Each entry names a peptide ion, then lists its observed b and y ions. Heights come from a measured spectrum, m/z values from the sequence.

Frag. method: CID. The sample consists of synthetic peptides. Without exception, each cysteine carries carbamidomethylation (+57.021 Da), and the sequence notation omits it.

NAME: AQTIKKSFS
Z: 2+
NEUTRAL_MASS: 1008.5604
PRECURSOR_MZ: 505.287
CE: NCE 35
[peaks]
200.103 : 31.71 (b(2))
253.118 : 7.32 (y(2))
298.674 : 4.88 (y(5) 2+)
301.151 : 12.19 (b(3))
340.150 : 12.19 (y(3))
379.232 : 4.88 (b(7) 2+)
405.740 : 46.34 (y(7) 2+)
414.235 : 7.32 (b(4))
452.766 : 29.27 (b(8) 2+)
468.245 : 26.83 (y(4))
469.769 : 24.39 (y(8) 2+)
542.330 : 4.88 (b(5))
596.340 : 39.01 (y(5))
670.425 : 19.51 (b(6))
709.424 : 41.46 (y(6))
757.457 : 9.75 (b(7))
810.472 : 100.00 (y(7))

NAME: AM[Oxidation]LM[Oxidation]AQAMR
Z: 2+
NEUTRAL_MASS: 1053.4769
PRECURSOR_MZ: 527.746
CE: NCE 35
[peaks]
175.119 : 8.00 (y(1))
219.080 : 18.99 (b(2))
306.159 : 14.00 (y(2))
332.164 : 14.00 (b(3))
377.197 : 24.00 (y(3))
418.710 : 18.01 (y(7) 2+)
479.199 : 18.01 (b(4))
492.227 : 15.00 (y(8) 2+)
505.255 : 20.00 (y(4))
550.236 : 8.00 (b(5))
576.292 : 26.00 (y(5))
678.295 : 16.00 (b(6))
723.328 : 35.01 (y(6))
749.332 : 10.00 (b(7))
836.412 : 100.00 (y(7))
880.373 : 14.00 (b(8))

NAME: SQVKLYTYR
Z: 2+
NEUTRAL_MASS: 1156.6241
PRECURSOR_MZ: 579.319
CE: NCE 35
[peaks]
175.119 : 4.00 (y(1))
216.098 : 40.99 (b(2))
278.676 : 1.00 (b(5) 2+)
301.650 : 1.00 (y(4) 2+)
315.166 : 21.00 (b(3))
338.182 : 7.00 (y(2))
422.240 : 12.00 (y(6) 2+)
439.230 : 18.01 (y(3))
443.261 : 7.00 (b(4))
471.774 : 27.00 (y(7) 2+)
492.263 : 2.00 (b(8) 2+)
535.803 : 7.00 (y(8) 2+)
556.345 : 33.01 (b(5))
602.293 : 73.00 (y(4))
715.377 : 100.00 (y(5))
719.409 : 9.00 (b(6))
820.456 : 5.00 (b(7))
843.472 : 77.00 (y(6))
942.541 : 46.00 (y(7))
983.520 : 7.00 (b(8))

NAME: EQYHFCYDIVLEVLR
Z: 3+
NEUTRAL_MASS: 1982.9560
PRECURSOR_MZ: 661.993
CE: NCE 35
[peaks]
288.203 : 5.55 (y(2))
315.203 : 4.17 (y(5) 2+)
364.737 : 5.55 (y(6) 2+)
387.271 : 15.28 (y(3))
421.172 : 2.78 (b(3))
433.169 : 1.39 (b(6) 2+)
514.700 : 2.78 (b(7) 2+)
516.314 : 59.72 (y(4))
560.324 : 2.78 (y(9) 2+)
572.214 : 20.84 (b(8) 2+)
628.756 : 47.22 (b(9) 2+)
629.398 : 100.00 (y(5))
640.339 : 2.78 (y(10) 2+)
678.290 : 43.07 (b(10) 2+)
728.466 : 48.61 (y(6))
734.832 : 16.66 (b(11) 2+)
799.353 : 18.05 (b(12) 2+)
841.551 : 5.55 (y(7))
848.887 : 19.45 (b(13) 2+)
863.935 : 4.17 (y(13) 2+)
865.330 : 1.39 (b(6))
905.429 : 16.66 (b(14) 2+)
956.578 : 2.78 (y(8))
1028.393 : 1.39 (b(7))
1119.641 : 2.78 (y(9))
1143.420 : 6.95 (b(8))
1256.504 : 6.95 (b(9))
1355.573 : 2.78 (b(10))

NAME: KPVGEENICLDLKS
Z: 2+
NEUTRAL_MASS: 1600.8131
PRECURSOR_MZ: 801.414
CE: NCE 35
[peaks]
226.155 : 1.59 (b(2))
234.145 : 3.17 (y(2))
325.223 : 4.76 (b(3))
347.229 : 23.80 (y(3))
424.731 : 3.17 (y(7) 2+)
434.232 : 1.59 (b(8) 2+)
462.256 : 7.93 (y(4))
481.752 : 3.17 (y(8) 2+)
511.287 : 9.52 (b(5))
514.247 : 3.17 (b(9) 2+)
546.274 : 6.35 (y(9) 2+)
570.790 : 4.76 (b(10) 2+)
575.340 : 9.52 (y(5))
610.795 : 4.76 (y(10) 2+)
628.303 : 33.33 (b(11) 2+)
639.306 : 1.59 (y(11) 2+)
640.330 : 9.52 (b(6))
684.845 : 15.87 (b(12) 2+)
688.840 : 7.93 (y(12) 2+)
735.371 : 25.39 (y(6))
737.366 : 61.91 (y(13) 2+)
748.893 : 76.17 (b(13) 2+)
754.373 : 9.52 (b(7))
848.455 : 4.76 (y(7))
867.457 : 36.50 (b(8))
962.498 : 12.70 (y(8))
1027.488 : 19.04 (b(9))
1091.540 : 11.11 (y(9))
1140.572 : 28.56 (b(10))
1220.583 : 3.17 (y(10))
1255.599 : 100.00 (b(11))
1277.604 : 23.80 (y(11))
1368.683 : 93.65 (b(12))
1376.673 : 15.87 (y(12))
1473.725 : 7.93 (y(13))

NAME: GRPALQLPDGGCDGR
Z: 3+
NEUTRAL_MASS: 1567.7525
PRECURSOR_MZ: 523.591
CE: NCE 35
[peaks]
232.140 : 1.00 (y(2))
312.185 : 11.00 (b(6) 2+)
347.167 : 2.00 (y(3))
368.727 : 100.00 (b(7) 2+)
417.253 : 96.00 (b(8) 2+)
473.706 : 13.00 (y(9) 2+)
474.767 : 6.00 (b(9) 2+)
495.304 : 3.00 (b(5))
503.277 : 5.00 (b(10) 2+)
507.198 : 2.00 (y(4))
564.219 : 2.00 (y(5))
611.803 : 1.00 (b(12) 2+)
621.241 : 4.00 (y(6))
623.362 : 17.00 (b(6))
669.317 : 3.00 (b(13) 2+)
678.322 : 3.00 (y(13) 2+)
736.268 : 52.00 (y(7))
833.321 : 50.00 (y(8))
946.405 : 2.00 (y(9))

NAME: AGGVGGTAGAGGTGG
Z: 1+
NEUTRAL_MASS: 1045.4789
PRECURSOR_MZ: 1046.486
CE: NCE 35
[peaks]
348.151 : 6.98 (y(5))
419.188 : 4.65 (y(6))
476.210 : 25.59 (y(7))
547.247 : 34.89 (y(8))
571.283 : 13.95 (b(8))
628.305 : 11.63 (b(9))
648.295 : 18.60 (y(9))
699.342 : 62.79 (b(10))
705.316 : 23.25 (y(10))
756.363 : 16.28 (b(11))
762.338 : 100.00 (y(11))
813.385 : 23.25 (b(12))
861.406 : 23.25 (y(12))
914.433 : 81.40 (b(13))
918.428 : 83.74 (y(13))
971.454 : 55.81 (b(14))
975.449 : 6.98 (y(14))

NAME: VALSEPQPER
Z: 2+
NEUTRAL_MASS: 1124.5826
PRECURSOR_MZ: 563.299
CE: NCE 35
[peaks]
171.113 : 3.00 (b(2))
284.197 : 7.00 (b(3))
371.229 : 5.00 (b(4))
401.214 : 20.00 (y(3))
478.246 : 35.01 (y(8) 2+)
500.271 : 38.99 (b(5))
513.764 : 3.00 (y(9) 2+)
529.273 : 1.00 (y(4))
626.326 : 100.00 (y(5))
725.383 : 11.00 (b(7))
755.368 : 15.00 (y(6))
842.400 : 30.00 (y(7))
951.478 : 2.00 (b(9))
955.484 : 10.00 (y(8))
1026.521 : 1.00 (y(9))

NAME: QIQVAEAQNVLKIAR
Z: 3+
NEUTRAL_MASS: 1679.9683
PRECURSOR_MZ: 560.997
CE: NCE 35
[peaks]
242.150 : 5.13 (b(2))
359.240 : 5.13 (y(3))
407.269 : 5.13 (y(7) 2+)
471.298 : 5.13 (y(8) 2+)
487.335 : 5.13 (y(4))
506.817 : 56.40 (y(9) 2+)
571.338 : 35.89 (y(10) 2+)
600.419 : 12.82 (y(5))
606.857 : 100.00 (y(11) 2+)
656.391 : 38.45 (y(12) 2+)
720.420 : 94.87 (y(13) 2+)
776.962 : 2.56 (y(14) 2+)
813.531 : 2.56 (y(7))

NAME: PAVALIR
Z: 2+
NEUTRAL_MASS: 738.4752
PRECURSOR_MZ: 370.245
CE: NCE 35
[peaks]
169.097 : 50.00 (b(2))
175.119 : 4.00 (y(1))
268.166 : 21.00 (b(3))
288.203 : 7.00 (y(2))
339.203 : 9.00 (b(4))
401.287 : 17.00 (y(3))
452.287 : 6.00 (b(5))
472.324 : 58.01 (y(4))
565.371 : 2.00 (b(6))
571.393 : 100.00 (y(5))
642.430 : 30.00 (y(6))

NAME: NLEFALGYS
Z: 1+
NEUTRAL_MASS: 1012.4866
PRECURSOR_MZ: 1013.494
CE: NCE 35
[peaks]
439.219 : 1.00 (y(4))
504.245 : 1.00 (b(4))
510.256 : 3.00 (y(5))
575.282 : 9.00 (b(5))
657.324 : 5.00 (y(6))
688.366 : 20.00 (b(6))
745.388 : 15.00 (b(7))
786.367 : 5.00 (y(7))
908.451 : 100.00 (b(8))